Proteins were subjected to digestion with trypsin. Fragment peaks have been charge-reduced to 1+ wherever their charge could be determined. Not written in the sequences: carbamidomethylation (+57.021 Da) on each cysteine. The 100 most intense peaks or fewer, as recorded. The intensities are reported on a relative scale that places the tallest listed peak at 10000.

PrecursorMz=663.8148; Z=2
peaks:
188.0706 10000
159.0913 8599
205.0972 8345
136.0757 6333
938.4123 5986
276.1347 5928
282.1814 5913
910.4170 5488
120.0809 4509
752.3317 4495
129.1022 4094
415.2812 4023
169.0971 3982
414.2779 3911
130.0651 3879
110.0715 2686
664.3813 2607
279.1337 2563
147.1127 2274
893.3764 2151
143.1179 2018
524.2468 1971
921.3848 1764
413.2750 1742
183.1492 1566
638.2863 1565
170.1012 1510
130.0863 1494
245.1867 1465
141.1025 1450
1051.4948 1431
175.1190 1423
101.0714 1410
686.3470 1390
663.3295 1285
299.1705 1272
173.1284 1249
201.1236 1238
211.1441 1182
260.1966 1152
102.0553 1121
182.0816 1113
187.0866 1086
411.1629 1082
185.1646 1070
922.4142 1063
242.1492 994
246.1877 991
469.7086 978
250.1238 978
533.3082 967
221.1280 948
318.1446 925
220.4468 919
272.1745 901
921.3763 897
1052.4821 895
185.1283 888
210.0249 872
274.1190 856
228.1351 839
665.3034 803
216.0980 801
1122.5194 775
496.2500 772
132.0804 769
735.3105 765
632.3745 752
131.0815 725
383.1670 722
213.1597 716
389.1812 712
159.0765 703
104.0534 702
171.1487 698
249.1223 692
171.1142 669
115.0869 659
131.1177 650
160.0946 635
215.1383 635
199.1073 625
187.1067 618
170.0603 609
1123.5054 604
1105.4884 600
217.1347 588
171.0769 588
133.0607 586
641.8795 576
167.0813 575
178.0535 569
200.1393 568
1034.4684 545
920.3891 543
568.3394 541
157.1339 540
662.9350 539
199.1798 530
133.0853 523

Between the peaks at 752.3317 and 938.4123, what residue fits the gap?
The residue matching the gap of 186.0806 is tryptophan (W), residue mass 186.0793.

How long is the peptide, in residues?
The peptide has 11 residues.

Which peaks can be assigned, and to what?
205.10: y1 +W, 276.13: y2 +A, 159.08: b2 +AS, 411.16: b4 +DH, 524.25: b5 +I, 638.29: b6 +N, 752.33: b7 +N, 938.41: b8 +W, 469.71: b8(2+), 1051.49: b9 +L, 187.09: y1-H2O, 735.31: b7-NH3, 921.38: b8-NH3, 1034.47: b9-NH3, 131.08: a2, 383.17: a4, 496.25: a5, 910.42: a8, 110.07: imm. H, 159.09: imm. W, 160.09: imm. W iso1

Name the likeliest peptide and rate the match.
ASDHINNWLAW [almost certain]